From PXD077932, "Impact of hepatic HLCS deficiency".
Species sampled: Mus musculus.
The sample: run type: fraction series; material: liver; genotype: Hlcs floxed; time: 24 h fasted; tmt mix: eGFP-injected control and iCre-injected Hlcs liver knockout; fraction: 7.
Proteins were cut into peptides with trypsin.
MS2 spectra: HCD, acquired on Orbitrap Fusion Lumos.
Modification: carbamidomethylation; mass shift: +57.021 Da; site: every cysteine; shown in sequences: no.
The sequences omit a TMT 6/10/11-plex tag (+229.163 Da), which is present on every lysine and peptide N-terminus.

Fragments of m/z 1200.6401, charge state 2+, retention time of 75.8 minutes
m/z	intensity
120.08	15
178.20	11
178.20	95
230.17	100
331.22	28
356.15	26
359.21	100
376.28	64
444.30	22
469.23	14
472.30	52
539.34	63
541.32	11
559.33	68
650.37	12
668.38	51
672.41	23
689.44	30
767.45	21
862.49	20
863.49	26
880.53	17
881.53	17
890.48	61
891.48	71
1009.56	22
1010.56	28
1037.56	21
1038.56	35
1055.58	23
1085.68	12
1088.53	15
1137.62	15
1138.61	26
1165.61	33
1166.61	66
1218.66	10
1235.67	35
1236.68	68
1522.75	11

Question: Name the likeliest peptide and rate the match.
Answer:
1) EISLW[Dioxidation]FQPEELVEYK [fairly confident]

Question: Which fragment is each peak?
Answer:
F immonium: 120.08
intact tag: 230.17
a1: 331.22
internal-PEE: 356.15
b1: 359.21
y1: 376.28
a2: 444.30
internal-PEEL: 469.23
b2: 472.30
y2: 539.34
b3-H2O: 541.32
b3: 559.33
y3-H2O: 650.37
y3: 668.38
b4: 672.41
y4: 767.45
a5: 862.49
y5: 880.53
y5 isotope: 881.53
b5: 890.48
a6: 1009.56
a6 isotope: 1010.56
b6: 1037.56
a7: 1137.62
y7: 1138.61
b7: 1165.61
y8: 1235.67

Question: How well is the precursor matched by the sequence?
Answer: The mass error is -0.4 ppm, as the calculated m/z is 1200.6406.

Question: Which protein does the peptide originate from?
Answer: Nucleoside diphosphate kinase A (Nme1, P15532), residues 129 to 143.